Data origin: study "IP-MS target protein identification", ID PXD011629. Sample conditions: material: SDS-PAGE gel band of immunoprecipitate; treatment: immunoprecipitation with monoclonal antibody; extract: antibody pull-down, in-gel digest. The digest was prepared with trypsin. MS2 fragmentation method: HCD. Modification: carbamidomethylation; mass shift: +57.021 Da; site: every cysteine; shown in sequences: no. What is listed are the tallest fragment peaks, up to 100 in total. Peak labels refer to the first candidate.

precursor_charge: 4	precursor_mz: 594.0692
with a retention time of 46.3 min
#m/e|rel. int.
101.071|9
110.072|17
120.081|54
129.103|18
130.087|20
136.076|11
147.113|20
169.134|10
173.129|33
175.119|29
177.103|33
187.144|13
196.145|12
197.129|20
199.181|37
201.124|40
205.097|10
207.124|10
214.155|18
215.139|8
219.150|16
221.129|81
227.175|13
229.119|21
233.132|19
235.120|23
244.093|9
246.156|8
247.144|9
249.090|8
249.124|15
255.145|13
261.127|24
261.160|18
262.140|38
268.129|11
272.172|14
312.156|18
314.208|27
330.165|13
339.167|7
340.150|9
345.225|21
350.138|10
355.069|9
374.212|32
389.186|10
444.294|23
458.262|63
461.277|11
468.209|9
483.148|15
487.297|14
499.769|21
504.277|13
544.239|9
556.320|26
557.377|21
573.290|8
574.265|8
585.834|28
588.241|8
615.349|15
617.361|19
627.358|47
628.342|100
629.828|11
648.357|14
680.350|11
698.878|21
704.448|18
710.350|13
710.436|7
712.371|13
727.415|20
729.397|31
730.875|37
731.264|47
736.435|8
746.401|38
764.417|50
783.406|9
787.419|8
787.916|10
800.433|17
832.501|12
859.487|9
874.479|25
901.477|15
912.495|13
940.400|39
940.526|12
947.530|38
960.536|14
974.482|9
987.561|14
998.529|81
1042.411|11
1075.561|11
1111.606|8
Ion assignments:
Imm-Q	101.071
Imm-H	110.072
y1	175.119
a2	199.181
b2	227.175
y2-NH3	255.145
y2	272.172
internal TTM[Oxidation]	350.138
b3	374.212
internal M[Oxidation]LQ	389.186
b4	487.297
y9++	499.769
y5	556.320
b5	615.349
y6	627.358
y11++	629.828
y12-CH4SO++	648.357
y12++	680.350
y13-CH4SO++	698.878
b6-NH3	712.371
b6	729.397
y13++	730.875
b7-CH4SO	736.435
y7	764.417
b7-NH3	783.406
y14++	787.419
y14++ iso1	787.916
b7	800.433
y8	901.477
y9	998.529
y10	1111.606
Possible sequences: {"LLM[Oxidation]LQNALTTM[Oxidation]LPHHAGLNPR": 0.99}
Mass error: +0.8 ppm
Share of listed intensity explained: 31%
Bonds covered: 17 of 20
From protein: Cleavage and polyadenylation specificity factor subunit 1 (CPSF1, Q10570)
Position in protein: 1359-1379
Protein's organism: Homo sapiens
Neutral mass: 2372.248 Da
Residues the ladder does not order: G17-N19
Probably mixed in: SILFVPTSAPR (2+, m/z 594.34): b2 201.124, b3 314.208, b4 461.277, y6 628.342, y7 727.415, y8 874.479, y9 987.561